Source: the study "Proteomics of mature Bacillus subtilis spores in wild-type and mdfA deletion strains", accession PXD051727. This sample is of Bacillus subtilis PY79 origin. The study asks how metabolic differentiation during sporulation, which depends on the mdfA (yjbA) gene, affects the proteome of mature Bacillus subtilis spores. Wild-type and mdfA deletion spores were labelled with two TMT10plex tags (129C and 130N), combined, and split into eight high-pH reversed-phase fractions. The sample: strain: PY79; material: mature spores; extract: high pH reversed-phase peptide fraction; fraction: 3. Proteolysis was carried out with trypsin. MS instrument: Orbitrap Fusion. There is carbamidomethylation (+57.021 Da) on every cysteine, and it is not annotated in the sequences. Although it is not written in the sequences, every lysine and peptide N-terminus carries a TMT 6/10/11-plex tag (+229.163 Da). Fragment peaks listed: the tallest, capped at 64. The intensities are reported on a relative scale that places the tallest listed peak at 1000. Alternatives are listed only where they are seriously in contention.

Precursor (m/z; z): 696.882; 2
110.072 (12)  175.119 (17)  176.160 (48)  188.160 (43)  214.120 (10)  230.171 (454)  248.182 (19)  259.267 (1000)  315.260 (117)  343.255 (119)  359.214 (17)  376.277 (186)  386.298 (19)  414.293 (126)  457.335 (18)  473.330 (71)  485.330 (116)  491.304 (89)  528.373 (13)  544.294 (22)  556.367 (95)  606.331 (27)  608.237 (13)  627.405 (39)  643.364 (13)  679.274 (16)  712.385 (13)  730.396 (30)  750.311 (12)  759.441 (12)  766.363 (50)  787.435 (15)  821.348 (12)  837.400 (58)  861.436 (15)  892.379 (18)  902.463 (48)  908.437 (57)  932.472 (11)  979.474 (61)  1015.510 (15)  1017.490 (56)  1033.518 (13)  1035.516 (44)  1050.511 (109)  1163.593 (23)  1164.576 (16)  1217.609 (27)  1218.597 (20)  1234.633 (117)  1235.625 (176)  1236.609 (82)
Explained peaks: y1 +K = 376.28, y2 +D = 491.30, y3 +D = 606.33, y4 +C = 766.36, y5 +A = 837.40, y6 +A = 908.44, y7 +A = 979.47, y8 +A = 1050.51, b1 +I = 343.26, b2 +A = 414.29, b3 +A = 485.33, b4 +A = 556.37, b5 +A = 627.41, b6 +C = 787.44, b7 +D = 902.46, b8 +D = 1017.49, a1 = 315.26, a2 = 386.30, a3 = 457.34, a4 = 528.37, a6 = 759.44, int. AAA = 214.12, tag ion = 230.17
Putative peptide: IAAAACDDK 99%
PTMs: only the fixed ones; Chemical formula: C53[13C]8H103N13[15N]2O19S; Monoisotopic mass: 1391.7484 Da; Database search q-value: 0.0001; Source protein: Ribosomal silencing factor RsfS (rsfS, P54457); Position in protein: 9-17; Species: Bacillus subtilis; Neutral mass: 1391.749 Da